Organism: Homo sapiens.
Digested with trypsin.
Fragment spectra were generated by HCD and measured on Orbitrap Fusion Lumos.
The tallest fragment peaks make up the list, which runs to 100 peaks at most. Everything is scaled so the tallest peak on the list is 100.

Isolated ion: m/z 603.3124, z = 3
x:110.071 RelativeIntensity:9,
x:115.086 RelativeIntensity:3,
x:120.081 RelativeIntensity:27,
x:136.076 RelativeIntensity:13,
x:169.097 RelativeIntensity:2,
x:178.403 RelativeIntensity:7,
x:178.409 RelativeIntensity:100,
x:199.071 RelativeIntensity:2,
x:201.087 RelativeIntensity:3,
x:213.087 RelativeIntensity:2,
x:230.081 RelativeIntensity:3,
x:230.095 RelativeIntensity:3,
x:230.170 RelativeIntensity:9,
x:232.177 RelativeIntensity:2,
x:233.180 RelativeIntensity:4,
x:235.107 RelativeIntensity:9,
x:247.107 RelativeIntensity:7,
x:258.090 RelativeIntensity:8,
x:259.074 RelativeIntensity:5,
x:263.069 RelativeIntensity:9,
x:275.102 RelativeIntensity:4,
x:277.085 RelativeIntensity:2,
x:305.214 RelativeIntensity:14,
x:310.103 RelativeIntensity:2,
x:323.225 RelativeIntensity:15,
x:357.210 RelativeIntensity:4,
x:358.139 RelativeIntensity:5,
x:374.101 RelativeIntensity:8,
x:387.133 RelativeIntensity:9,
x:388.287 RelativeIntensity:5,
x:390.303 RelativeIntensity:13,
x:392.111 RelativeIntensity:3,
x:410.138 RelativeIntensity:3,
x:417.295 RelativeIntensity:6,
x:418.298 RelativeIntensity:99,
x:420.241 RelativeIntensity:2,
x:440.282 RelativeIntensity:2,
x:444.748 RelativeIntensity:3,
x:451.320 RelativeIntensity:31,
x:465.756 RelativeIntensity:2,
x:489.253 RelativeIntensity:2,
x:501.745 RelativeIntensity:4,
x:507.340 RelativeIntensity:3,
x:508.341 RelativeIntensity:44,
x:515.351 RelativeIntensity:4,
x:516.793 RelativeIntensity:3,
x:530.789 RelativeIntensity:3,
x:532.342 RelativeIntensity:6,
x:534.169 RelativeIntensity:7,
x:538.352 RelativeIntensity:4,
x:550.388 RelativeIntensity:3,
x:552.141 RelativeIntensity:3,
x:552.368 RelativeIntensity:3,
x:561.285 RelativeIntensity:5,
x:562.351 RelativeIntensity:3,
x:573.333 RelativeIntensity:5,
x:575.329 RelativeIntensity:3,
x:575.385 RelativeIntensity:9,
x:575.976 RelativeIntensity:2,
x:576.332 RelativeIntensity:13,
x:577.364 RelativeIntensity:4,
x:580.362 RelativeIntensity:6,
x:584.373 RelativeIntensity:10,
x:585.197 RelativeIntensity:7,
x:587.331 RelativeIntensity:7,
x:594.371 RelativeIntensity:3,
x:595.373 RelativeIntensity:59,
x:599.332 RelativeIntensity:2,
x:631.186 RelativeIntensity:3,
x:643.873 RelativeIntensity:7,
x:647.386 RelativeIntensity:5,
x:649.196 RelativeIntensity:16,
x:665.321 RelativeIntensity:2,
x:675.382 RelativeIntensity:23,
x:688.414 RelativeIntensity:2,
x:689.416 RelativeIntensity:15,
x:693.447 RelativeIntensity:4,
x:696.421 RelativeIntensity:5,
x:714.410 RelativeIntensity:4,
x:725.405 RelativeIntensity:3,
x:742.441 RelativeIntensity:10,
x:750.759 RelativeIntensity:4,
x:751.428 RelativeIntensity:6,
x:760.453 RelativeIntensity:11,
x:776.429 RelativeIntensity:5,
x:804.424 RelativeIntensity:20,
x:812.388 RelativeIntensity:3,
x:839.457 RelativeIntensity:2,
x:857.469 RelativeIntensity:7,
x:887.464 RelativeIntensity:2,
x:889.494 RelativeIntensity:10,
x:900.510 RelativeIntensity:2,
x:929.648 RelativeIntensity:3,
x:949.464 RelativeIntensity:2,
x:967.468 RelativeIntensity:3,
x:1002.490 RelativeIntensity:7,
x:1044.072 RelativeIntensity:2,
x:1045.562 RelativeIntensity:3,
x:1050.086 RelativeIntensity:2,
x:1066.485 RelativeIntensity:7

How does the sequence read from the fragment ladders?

Precursor: m/z 603.3124; charge: 3+; neutral mass: 1806.915 Da.

y ions, from the C-terminus, starting at water plus a proton (19.018):
y1 451.320: +432.302 = K(+304.21)
y2 508.341: +57.021 = G
y3 595.373: +87.032 = S
y4 742.441: +147.068 = F
y5 857.469: +115.028 = D
Step from the last y ion to MH+: 950.45 = an unread stretch

b-ion ladder, read starting at the N-terminus, from a single proton (1.007):
b1 418.298: +417.291 = L/I with the terminal +304.21
b2 515.351: +97.053 = P
b3 675.382: +160.031 = C(+57.02)
b4 804.424: +129.042 = E
b6 1066.485: +262.061 = perhaps D + M(+15.99), or M + M (order unknown)

Joining the ladders at b 804.424 and y 857.469: 147.04 = M(+15.99)

The peptide that matches is (+304.21)-LPC(+57.02)EM(+15.99)DFSGK(+304.21), with a calculated mass of 1806.914 Da. The mass differences alone cannot distinguish L from I.

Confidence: 99%
Peak identities: 120.081 F immonium, 230.095 internal PC(+57.02)-CO, 235.107 internal FS, 258.090 internal PC(+57.02), 259.074 internal EM(+15.99)-H2O, 263.069 internal M(+15.99)D, 277.085 internal EM(+15.99), 305.214 cleaved tag, 374.101 internal EM(+15.99)D-H2O, 387.133 internal PC(+57.02)E, 390.303 a1, 392.111 internal EM(+15.99)D, 410.138 internal M(+15.99)DF, 418.298 b1, 451.320 y1, 508.341 y2, 515.351 b2, 534.169 internal PC(+57.02)EM(+15.99), 552.141 internal C(+57.02)EM(+15.99)D, 577.364 y3-H2O, 595.373 y3, 647.386 a3, 649.196 internal PC(+57.02)EM(+15.99)D, 675.382 b3, 742.441 y4, 776.429 a4, 804.424 b4, 839.457 y5-H2O, 857.469 y5, 887.464 b5-CH4SO, 1002.490 b6-CH4SO, 1066.485 b6